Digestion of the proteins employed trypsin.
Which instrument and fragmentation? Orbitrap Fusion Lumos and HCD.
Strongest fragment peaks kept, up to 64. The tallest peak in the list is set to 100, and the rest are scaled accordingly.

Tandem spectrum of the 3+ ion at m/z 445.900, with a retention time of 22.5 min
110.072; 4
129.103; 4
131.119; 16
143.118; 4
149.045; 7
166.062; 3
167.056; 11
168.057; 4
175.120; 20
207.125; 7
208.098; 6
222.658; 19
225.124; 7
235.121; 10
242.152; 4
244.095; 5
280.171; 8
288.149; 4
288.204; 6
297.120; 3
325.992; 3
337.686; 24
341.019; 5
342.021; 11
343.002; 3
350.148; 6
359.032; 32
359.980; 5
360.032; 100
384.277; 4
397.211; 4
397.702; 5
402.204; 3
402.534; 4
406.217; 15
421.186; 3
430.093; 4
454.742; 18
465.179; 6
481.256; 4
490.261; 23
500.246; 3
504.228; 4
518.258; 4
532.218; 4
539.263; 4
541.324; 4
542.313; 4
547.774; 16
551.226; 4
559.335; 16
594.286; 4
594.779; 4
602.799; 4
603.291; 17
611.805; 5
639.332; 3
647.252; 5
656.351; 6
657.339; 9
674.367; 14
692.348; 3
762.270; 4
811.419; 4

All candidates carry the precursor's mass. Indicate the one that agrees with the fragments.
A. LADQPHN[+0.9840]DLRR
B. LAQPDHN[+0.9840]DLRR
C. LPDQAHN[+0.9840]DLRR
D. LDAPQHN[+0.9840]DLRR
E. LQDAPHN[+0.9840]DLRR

The answer is E, LQDAPHN[+0.9840]DLRR. Tally of matched b and y ions: 10 for A, 9 for B, 9 for C, 10 for D and 13 for E.

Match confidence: very strong
What each peak is: y1+ (175.120); y3++ (222.658); y4+ (559.335); y4++ (280.171); y5+ (674.367); y5++ (337.686); y6+ (811.419); y6++ (406.217); y7++ (454.742); y8++ (490.261); y9++ (547.774); y10++ (611.805); b2+ (242.152); y4-H2O+ (541.324); y4-NH3+ (542.313); y5-H2O+ (656.351); y5-NH3+ (657.339); y6-H2O++ (397.211); y6-NH3++ (397.702); y8-H2O++ (481.256); y9-NH3++ (539.263); y10-H2O++ (602.799); y10-NH3++ (603.291); b2-NH3+ (225.124); internal-PH-CO (207.125); internal-PH (235.121); internal-QD (244.095); internal-PHN[+0.9840] (350.148); internal-DAPH (421.186); internal-PHN[+0.9840]D (465.179); Imm-H (110.072)